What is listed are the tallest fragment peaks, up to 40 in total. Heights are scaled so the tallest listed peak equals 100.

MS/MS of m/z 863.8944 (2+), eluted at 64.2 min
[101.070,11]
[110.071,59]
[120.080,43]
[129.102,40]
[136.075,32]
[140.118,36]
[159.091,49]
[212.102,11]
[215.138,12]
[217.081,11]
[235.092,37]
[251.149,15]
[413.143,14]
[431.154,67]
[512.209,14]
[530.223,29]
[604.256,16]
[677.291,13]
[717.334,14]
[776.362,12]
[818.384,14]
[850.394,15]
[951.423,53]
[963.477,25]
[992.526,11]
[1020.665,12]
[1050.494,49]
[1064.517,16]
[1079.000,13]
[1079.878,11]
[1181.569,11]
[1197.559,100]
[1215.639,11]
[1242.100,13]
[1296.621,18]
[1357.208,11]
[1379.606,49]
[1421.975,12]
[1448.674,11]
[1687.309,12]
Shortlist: {"EDWVFVSSKDADLTD": 0.90}
Modified residues: none; Molecular formula: C76H111N17O29; Calculated monoisotopic mass: 1725.7734 Da; Share of listed intensity explained: 57%; Protein: GDP-L-fucose synthase (GFUS, A0A3Q1M2A1); Taxon: Bos taurus; Neutral mass: 1725.774 Da; Order taken from the database: E1-W3, S7-D12, T14-D15
Assigned peaks:
120.080  Imm-F
159.091  Imm-W
215.138  int. LT
217.081  a2
235.092  y2
413.143  b3-H2O
431.154  b3
512.209  b4-H2O
530.223  b4
677.291  b5
776.362  b6
951.423  y9
1050.494  y10
1197.559  y11
1296.621  y12
1379.606  b12

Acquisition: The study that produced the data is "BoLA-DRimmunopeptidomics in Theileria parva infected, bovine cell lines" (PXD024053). Sample: Bos taurus. Which protease was used? None; the peptides were measured undigested.